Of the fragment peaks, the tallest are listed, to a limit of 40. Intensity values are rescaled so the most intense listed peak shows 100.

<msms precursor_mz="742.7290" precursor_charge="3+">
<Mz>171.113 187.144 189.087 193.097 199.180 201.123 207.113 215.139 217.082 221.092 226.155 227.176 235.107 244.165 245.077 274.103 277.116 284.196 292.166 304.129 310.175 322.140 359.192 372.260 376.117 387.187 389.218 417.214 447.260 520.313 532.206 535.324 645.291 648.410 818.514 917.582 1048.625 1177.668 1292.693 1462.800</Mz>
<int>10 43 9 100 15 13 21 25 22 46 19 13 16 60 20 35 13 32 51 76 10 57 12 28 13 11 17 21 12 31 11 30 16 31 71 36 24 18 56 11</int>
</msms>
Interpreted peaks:
m/z 244.17: y2+
m/z 372.26: y3+
m/z 535.32: y4+
m/z 648.41: y5+
m/z 818.51: y7+
m/z 917.58: y8+
m/z 1048.63: y9+
m/z 1177.67: y10+
m/z 1292.69: y11+
m/z 1462.80: y13+
m/z 221.09: b2+
m/z 322.14: b3+
m/z 226.16: y2-H2O+
m/z 304.13: b3-H2O+
m/z 417.21: b4-H2O+
m/z 193.10: a2+
m/z 171.11: GI internal
m/z 187.14: TL-CO internal
m/z 189.09: SE-CO internal
m/z 199.18: LL-CO internal
m/z 201.12: LS internal
m/z 215.14: TL internal
m/z 217.08: SE internal
m/z 227.18: LL internal
m/z 245.08: DE internal
m/z 274.10: SEG internal
m/z 284.20: GII internal
m/z 292.17: YK internal
m/z 376.12: DEM internal
m/z 387.19: LSEG internal
m/z 389.22: YKP internal
m/z 447.26: GIIY internal
Peptide call: GYTLLSEGIDEMVGIIYKPK
Confidence in the match: 99%
Calculated mass: 2225.1654 Da; Error: -0.1 ppm; Intensity explained: 89%; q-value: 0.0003; Source protein: U5 small nuclear ribonucleoprotein 200 kDa helicase (SNRNP200, O75643); Position in protein: 86-105; Precursor neutral mass: 2225.165 Da; Order not shown by the fragments: G1-Y2, L4-E7, G8-I9, G14-I15, P19-K20

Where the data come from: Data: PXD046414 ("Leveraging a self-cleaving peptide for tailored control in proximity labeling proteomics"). Source organism: Homo sapiens. Sample conditions: material: cells; extract: streptavidin pull-down of biotinylated proteins. Proteolysis was carried out with trypsin. The instrument used was Q Exactive HF. Processing: isotope clusters collapsed and converted to charge 1; other peaks left as measured.